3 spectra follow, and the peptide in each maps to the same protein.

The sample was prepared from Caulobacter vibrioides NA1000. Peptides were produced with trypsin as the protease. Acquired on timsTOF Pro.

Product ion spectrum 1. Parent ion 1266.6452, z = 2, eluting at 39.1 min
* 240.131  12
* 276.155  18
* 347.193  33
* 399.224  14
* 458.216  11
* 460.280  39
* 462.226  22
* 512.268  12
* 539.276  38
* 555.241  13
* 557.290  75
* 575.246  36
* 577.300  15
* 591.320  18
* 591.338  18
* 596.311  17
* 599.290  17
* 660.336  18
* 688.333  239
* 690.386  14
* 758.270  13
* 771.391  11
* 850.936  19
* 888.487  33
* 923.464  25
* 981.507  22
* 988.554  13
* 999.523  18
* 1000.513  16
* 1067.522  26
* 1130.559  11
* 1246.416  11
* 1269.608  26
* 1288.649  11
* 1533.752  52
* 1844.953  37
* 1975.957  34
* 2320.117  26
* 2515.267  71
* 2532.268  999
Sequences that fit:
1. VIDASAMPTITSGNTNAPTVMIAEK - 0.90
Assigned peaks: 2532.268 (precursor) | 688.333 (b7) | 557.290 (b6) | 1533.752 (y15) | 460.280 (y4) | 539.276 (b6-H2O) | 1844.953 (y18) | 1975.957 (y19) | 347.193 (y3) | 888.487 (y8) | 2320.117 (y23) | 1067.522 (y21++) | 981.507 (b10-H2O) | 276.155 (y2) | 999.523 (b10) | 591.320 (y5) | 660.336 (a7) | 690.386 (y6) | 399.224 (b4) | 1288.649 (y12)

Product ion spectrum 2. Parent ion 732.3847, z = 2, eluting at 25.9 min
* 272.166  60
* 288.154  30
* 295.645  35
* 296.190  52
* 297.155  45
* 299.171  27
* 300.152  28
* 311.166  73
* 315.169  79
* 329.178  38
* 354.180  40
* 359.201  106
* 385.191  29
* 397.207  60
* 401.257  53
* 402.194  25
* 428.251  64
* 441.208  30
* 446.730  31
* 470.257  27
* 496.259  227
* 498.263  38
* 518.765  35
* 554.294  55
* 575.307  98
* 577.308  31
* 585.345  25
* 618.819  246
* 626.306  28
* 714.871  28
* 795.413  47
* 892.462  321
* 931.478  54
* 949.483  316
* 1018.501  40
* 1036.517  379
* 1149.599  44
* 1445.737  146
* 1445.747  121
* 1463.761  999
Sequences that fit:
1. GAVSLSGPGLEHSPR - 0.99
Assigned peaks: 1463.761 (precursor) | 1036.517 (y10) | 892.462 (y8) | 949.483 (y9) | 618.819 (y12++) | 496.259 (y4) | 359.201 (y3) | 575.307 (y11++) | 315.169 (b4) | 428.251 (b5) | 397.207 (internal PGLE) | 554.294 (b7-H2O) | 931.478 (y9-H2O) | 795.413 (y7) | 297.155 (b4-H2O) | 1149.599 (y11) | 1018.501 (y10-H2O) | 518.765 (y10++) | 446.730 (y8++) | 288.154 (internal SLS) | 300.152 (internal GLE)

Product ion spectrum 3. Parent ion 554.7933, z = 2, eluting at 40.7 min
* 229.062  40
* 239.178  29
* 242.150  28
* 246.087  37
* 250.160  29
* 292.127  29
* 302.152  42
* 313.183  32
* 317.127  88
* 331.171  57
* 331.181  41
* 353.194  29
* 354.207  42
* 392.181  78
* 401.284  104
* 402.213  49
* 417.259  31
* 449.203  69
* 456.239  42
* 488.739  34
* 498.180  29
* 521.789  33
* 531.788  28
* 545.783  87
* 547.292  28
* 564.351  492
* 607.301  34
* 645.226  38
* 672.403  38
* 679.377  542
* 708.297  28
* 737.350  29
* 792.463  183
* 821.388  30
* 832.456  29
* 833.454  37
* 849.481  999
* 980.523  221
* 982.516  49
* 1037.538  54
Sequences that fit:
1. AGMGLDYLLR - 0.99
Assigned peaks: 849.481 (y7) | 679.377 (y5) | 564.351 (y4) | 980.523 (y8) | 792.463 (y6) | 401.284 (y3) | 317.127 (b4) | 545.783 (precursor-H2O++) | 392.181 (internal LDY) | 449.203 (internal GLDY) | 1037.538 (y9) | 302.152 (internal MGL) | 331.181 (y5-H2O++) | 821.388 (b8) | 832.456 (y7-NH3) | 708.297 (b7)

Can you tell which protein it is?
GMC family oxidoreductase (CCNA_01337, A0A0H3C713).

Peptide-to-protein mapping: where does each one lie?
AGMGLDYLLR (326-335), GAVSLSGPGLEHSPR (397-411), VIDASAMPTITSGNTNAPTVMIAEK (506-530).

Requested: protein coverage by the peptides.
50 of 540 residues, which is 9%.